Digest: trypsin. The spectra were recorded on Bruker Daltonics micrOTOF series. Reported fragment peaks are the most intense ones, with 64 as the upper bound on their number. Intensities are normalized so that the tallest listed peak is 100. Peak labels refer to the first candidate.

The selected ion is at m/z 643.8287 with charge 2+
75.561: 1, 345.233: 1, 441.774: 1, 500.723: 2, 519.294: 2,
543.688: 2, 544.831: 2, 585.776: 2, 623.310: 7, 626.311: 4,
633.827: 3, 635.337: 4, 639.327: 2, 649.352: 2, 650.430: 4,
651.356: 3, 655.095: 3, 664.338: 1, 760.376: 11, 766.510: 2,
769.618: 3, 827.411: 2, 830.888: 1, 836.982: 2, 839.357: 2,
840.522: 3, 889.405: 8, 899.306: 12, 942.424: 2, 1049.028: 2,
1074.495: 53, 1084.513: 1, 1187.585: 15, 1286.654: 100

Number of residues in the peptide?
It has 11 residues.

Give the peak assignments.
500.72 is y8-NH3²⁺, 585.78 is y10-NH3²⁺, 623.31 is y5, 664.34 is b6, 760.38 is y6, 827.41 is b7, 889.41 is y7, 942.42 is b8, 1074.50 is y9, 1187.59 is y10

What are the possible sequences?
VIGQEHYDVAR (prob. 99%)

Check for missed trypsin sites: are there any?
Missed sites: 0.

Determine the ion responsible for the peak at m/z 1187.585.
mz=1187.585; ion=y10; description=the last 10 residues (IGQEHYDVAR), charge 1+

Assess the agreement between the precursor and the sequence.
The calculated m/z comes out at 643.8280, for an error of +1.0 ppm.

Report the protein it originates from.
ATP synthase subunit beta (P43SY_001033, A0AAD5Q6R7, Pythium insidiosum), residues 385 to 395.